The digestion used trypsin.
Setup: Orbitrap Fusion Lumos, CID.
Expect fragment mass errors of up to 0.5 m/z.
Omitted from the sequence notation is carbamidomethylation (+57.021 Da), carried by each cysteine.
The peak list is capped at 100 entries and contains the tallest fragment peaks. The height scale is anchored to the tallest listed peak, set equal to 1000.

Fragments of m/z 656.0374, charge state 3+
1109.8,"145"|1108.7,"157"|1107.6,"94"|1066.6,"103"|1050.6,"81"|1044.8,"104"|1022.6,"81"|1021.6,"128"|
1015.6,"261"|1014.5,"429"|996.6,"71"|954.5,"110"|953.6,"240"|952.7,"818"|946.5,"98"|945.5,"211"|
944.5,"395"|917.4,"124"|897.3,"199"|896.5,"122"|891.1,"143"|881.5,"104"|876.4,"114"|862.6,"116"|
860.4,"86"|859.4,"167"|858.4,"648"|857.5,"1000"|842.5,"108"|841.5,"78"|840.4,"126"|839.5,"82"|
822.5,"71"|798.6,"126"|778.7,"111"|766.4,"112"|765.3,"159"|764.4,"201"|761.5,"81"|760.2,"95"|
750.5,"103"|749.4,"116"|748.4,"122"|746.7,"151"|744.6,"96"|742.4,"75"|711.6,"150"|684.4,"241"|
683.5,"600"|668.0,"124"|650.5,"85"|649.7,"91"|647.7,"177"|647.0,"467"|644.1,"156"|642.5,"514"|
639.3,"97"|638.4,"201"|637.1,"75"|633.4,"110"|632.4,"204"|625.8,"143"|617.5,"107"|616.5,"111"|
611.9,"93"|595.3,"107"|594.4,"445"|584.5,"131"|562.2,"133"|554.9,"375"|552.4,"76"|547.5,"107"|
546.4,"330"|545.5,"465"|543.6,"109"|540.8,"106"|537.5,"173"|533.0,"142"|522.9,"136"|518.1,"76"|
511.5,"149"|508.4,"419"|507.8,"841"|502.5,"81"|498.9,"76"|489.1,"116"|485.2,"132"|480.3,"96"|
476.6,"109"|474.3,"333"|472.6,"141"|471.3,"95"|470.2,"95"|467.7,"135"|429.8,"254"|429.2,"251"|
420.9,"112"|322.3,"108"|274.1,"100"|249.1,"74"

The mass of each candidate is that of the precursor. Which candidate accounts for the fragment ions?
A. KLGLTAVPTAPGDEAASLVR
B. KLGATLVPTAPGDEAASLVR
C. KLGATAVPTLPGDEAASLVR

The answer is B, KLGATLVPTAPGDEAASLVR.

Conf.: high
Annotation:
y2 274.1
y4 474.3
y6 616.5
y8 860.4
y10 1014.5
y10++ 507.8
y13++ 642.5
y15++ 748.4
b7 683.5
b9 881.5
b10 952.7
b15++ 711.6
b19++ 896.5
y10-H2O 996.6
y10-H2O++ 498.9
y5 or b12-NH3++ 545.5
b7 isotope 684.4
b10 isotope 953.6
y10 isotope 1015.6